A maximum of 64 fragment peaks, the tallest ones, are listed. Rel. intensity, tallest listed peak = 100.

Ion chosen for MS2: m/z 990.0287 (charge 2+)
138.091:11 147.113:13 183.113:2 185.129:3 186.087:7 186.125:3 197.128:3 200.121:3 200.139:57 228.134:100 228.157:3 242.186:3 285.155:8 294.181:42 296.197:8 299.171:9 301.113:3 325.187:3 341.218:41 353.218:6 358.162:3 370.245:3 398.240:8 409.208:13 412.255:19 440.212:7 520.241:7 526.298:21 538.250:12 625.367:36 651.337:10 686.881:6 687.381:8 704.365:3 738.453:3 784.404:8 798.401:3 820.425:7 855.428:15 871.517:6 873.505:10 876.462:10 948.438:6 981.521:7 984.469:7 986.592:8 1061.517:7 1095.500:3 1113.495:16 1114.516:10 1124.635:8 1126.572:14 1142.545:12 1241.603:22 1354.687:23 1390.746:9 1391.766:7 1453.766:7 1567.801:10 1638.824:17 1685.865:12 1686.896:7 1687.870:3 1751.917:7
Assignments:
147.11	y1
294.18	y2
409.21	y3
538.25	y4
651.34	y5
798.40	y6
855.43	y7
984.47	y8
1241.60	y10
1354.69	y11
1453.77	y12
1567.80	y13
784.40	y13 2+
1638.82	y14
1751.92	y15
876.46	y15 2+
228.13	b2
341.22	b3
412.26	b4
526.30	b5
625.37	b6
738.45	b7
1124.64	b10
1685.87	b15
520.24	y4-H2O
1095.50	y9-H2O
200.14	a2
981.52	prec-NH3 2+
185.13	int(AI)
186.09	int(AN)
242.19	int(LK)
285.16	int(ANV)
299.17	int(IAN)
358.16	int(IED)
398.24	int(IANV)
Sequence: [Carbamidomethyl]-VAIANVLKEEGFIEDFK (0.75)
Observed mass: 1978.043 Da

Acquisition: Conditions of this sample: method: data-dependent acquisition. Digestion enzyme: trypsin. Fragmentation was carried out by HCD.